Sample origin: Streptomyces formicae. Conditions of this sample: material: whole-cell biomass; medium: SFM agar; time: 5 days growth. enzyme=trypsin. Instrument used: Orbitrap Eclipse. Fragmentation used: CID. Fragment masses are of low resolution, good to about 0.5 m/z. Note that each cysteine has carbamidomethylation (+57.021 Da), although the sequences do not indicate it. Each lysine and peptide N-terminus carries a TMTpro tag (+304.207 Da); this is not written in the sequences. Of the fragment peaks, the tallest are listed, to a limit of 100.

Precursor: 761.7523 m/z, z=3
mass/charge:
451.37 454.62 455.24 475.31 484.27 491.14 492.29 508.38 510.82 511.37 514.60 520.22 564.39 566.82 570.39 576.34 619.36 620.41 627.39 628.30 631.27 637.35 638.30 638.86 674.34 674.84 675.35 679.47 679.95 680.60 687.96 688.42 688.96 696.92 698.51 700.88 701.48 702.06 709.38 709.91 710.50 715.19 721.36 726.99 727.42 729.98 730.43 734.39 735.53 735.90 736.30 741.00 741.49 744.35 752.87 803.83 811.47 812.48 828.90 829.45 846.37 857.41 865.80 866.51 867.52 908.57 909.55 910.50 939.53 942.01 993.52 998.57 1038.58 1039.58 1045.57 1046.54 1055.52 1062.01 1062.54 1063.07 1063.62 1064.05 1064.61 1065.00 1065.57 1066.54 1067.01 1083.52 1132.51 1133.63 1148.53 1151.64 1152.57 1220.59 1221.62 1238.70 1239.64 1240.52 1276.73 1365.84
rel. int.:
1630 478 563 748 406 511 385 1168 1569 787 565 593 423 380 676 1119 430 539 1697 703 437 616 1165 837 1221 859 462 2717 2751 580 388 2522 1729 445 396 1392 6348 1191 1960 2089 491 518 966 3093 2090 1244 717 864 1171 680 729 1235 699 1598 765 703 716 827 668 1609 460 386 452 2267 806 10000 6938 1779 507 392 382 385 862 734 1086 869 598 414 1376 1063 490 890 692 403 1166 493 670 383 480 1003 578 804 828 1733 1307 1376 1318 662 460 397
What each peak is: 570.39 (y5), 627.39 (y6 +G), 811.47 (y8 +AL), 908.57 (y9 +P), 1045.57 (y10 +H), 1132.51 (y11 +S), 566.82 (y11²⁺), 709.38 (y14²⁺ +TAL), 638.30 (b3 +ADF), 866.51 (b5 +LD), 1038.58 (b7 +TA), 1151.64 (b8 +L), 1238.70 (b9 +S), 688.42 (b10²⁺ +H), 829.45 (b13²⁺ +PAL), 1133.63 (b8-H2O), 679.47 (b10-H2O²⁺), 628.30 (y6 M+1), 867.52 (b5 M+1), 909.55 (y9 M+1), 1046.54 (y10 M+1), 1239.64 (b9 M+1)
Top hit: ADFLDTALSHPALGPALNR
How sure: 0.99
Other possibilities: none found
Calculated monoisotopic mass: 2282.2344 Da
Error: +0.3 ppm
Share of listed intensity explained: 37%
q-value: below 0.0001
Source protein: Novel STAND NTPase 1 domain-containing protein (KY5_6430, A0A291QIR0)
Organism: Streptomyces formicae